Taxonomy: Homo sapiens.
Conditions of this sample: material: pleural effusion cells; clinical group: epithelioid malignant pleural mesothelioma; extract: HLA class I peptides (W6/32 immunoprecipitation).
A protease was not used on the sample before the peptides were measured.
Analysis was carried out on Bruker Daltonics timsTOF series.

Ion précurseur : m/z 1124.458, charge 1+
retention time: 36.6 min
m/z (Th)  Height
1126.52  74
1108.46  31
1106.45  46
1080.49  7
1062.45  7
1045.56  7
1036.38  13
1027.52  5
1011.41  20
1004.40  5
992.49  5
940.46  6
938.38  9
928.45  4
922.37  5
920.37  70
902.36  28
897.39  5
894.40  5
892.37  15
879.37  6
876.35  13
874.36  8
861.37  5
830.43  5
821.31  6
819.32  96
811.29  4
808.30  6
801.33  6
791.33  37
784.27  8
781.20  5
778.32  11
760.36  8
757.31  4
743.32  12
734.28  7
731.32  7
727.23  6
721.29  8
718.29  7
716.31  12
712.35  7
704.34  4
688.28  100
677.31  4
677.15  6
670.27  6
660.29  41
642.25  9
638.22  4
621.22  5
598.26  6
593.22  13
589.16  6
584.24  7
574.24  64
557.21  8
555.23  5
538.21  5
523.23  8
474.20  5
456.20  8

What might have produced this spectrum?
MTNGFHMTW
Confidence in the match: 99%
Not ruled out: none

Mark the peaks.
m/z 688.28: b6
m/z 819.32: b7
m/z 920.37: b8
m/z 574.24: y4
m/z 1106.45: parent-H2O
m/z 660.29: a6
m/z 791.33: a7
m/z 902.36: b8-H2O
m/z 892.37: y7
m/z 778.32: y6
m/z 874.36: y7-H2O
m/z 721.29: y5
m/z 670.27: b6-H2O

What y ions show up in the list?
y4, y5, y6 and y7.

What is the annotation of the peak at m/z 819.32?
At m/z 819.32 the ion is b7, which denotes the first 7 residues (MTNGFHM), charge 1+.

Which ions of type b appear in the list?
b6, b7 and b8.

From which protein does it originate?
Tubulin polyglutamylase complex subunit 2 (TPGS2, Q68CL5), residues 71 to 79.